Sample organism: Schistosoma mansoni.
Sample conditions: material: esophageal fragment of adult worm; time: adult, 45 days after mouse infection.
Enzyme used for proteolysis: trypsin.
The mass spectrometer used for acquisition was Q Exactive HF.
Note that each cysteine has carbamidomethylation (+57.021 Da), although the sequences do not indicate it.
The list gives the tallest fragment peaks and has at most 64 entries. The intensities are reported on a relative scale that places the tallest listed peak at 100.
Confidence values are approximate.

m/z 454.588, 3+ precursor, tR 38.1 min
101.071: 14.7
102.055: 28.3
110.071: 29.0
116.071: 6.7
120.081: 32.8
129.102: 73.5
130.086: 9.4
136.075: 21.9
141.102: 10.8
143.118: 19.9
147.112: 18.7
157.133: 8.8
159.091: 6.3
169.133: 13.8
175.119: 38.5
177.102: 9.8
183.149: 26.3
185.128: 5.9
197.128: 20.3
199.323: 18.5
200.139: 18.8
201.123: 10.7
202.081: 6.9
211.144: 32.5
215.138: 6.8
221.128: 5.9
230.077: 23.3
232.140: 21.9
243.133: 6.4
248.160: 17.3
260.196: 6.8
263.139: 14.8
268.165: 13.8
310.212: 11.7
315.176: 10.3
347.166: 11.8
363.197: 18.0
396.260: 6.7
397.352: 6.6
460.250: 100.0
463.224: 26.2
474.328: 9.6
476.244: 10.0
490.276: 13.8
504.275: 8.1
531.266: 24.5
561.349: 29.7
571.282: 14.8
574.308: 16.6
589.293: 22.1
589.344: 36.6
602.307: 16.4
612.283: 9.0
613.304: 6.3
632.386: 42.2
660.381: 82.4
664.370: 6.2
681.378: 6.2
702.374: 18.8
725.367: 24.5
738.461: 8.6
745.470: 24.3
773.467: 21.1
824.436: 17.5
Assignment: RIYGVAIEPSTR (confidence 0.99)
Modified residues: none
Explained intensity: 41%
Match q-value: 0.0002
Assigned peaks: imm E = 102.055; imm Y = 136.075; y1 = 175.119; y3 = 363.197; y4 = 460.250; b4 = 490.276; a5 = 561.349; y5-18 = 571.282; y5 = 589.293; b5 = 589.344; a6 = 632.386; b6 = 660.381; precursor(2+) = 681.378; y6 = 702.374; a7 = 745.470; b7 = 773.467